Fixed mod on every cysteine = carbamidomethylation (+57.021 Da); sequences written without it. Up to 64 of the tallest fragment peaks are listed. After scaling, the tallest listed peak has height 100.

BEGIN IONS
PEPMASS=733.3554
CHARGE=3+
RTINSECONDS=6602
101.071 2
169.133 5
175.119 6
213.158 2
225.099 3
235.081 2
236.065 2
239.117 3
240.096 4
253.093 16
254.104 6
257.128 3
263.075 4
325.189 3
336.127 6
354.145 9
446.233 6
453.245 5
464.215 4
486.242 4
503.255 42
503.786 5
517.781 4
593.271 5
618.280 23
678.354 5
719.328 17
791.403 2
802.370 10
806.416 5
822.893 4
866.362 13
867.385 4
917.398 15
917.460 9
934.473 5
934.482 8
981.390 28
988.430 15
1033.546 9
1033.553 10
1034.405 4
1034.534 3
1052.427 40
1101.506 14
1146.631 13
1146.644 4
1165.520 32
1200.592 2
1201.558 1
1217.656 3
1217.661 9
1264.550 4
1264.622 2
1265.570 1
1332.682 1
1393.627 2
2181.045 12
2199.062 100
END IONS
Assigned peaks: 175.119 y(1) | 446.233 y(4) | 503.255 y(5) | 618.280 y(6) | 719.328 y(7) | 866.362 y(8) | 981.390 y(9) | 1052.427 y(10) | 1165.520 y(11) | 253.093 b(2) | 354.145 b(3) | 678.354 b(6) | 806.416 b(7) | 934.473 b(8) | 1033.546 b(9) | 1146.631 b(10) | 1217.661 b(11) | 1332.682 b(12) | 802.370 y(8)-CH4SO | 917.398 y(9)-CH4SO | 988.430 y(10)-CH4SO | 1034.405 y(10)-H2O | 235.081 b(2)-H2O | 336.127 b(3)-H2O | 917.460 b(8)-NH3 | 225.099 a(2) | 213.158 int. VL | 325.189 int. PVQ | 453.245 int. PVQQ | 101.071 imm(Q)
ID: DHTKPVQQVLADM[Oxidation]TN[Deamidated]GGVDR
Probability: 99%
Molecular formula: C90H148N28O34S
Calculated mass: 2197.0433 Da
Bonds covered: 14 of 19
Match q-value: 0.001
Order not fixed by the main ion series: D1-H2, K4-V6, G17-D19

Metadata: Digest: trypsin. Acquisition instrument: TripleTOF 5600.